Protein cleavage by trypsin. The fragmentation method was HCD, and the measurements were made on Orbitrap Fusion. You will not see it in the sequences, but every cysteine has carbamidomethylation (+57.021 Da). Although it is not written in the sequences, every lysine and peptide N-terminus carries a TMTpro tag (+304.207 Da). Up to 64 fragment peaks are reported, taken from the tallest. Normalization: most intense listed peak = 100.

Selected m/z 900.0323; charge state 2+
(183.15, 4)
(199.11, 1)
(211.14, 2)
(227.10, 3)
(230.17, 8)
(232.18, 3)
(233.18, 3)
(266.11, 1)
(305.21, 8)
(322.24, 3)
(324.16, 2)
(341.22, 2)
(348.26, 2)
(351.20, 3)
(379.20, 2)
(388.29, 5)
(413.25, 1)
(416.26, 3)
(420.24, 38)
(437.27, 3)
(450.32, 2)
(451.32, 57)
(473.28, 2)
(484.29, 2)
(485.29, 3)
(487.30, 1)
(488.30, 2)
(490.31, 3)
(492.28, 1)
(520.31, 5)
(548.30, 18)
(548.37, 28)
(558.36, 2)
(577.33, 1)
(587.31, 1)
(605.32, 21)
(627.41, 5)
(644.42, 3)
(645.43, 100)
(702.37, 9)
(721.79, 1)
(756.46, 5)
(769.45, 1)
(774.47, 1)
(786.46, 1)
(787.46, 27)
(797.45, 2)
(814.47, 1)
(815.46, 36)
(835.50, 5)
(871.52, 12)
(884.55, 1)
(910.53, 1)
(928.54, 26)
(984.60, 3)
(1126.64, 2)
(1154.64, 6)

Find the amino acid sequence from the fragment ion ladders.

The precursor sits at m/z 900.0323 with charge 2+, so the neutral mass is 1798.050 Da.

y series read C-terminus first; origin at water plus a proton (19.018):
y1 451.32: +432.30 = K(+304.21)
y2 548.37: +97.05 = P
y3 645.43: +97.06 = P
y4 774.47: +129.04 = E
y5 871.52: +97.05 = P
y6 984.60: +113.08 = L/I
The gap from the last y ion to the whole peptide (MH+) is 814.46, which corresponds to a gap, not read here

b ladder (N-terminus first), start = proton (1.007):
b1 420.24: +419.23 = D with the terminal +304.21
b2 548.30: +128.06 = Q
b3 605.32: +57.02 = G
b4 702.37: +97.05 = P
b5 815.46: +113.09 = L/I
b6 928.54: +113.08 = L/I
b8 1154.64: +226.10 = a gap that fits E + P (order open)
Beyond the last b ion, up to the whole peptide (MH+, less water): 626.41 = a gap, not read here

It matches DQGPILPEPPK, which is 1798.049 Da by calculation. The masses do not tell L from I, so that choice is not read from the ladders.

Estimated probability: 99%
Peak annotations: y1 at 451.32; y2 at 548.37; y3 at 645.43; y4 at 774.47; y5 at 871.52; y6 at 984.60; b1 at 420.24; b2 at 548.30; b3 at 605.32; b4 at 702.37; b5 at 815.46; b6 at 928.54; b8 at 1154.64; y3-H2O at 627.41; y4-H2O at 756.46; y6-NH3^2 at 484.29; b3-H2O at 587.31; b5-H2O at 797.45; b6-H2O at 910.53; a2 at 520.31; a3 at 577.33; a5 at 787.46; a8 at 1126.64; PI-CO internal at 183.15; PE-CO internal at 199.11; PI internal at 211.14; PE internal at 227.10; PEP internal at 324.16; cleaved tag at 305.21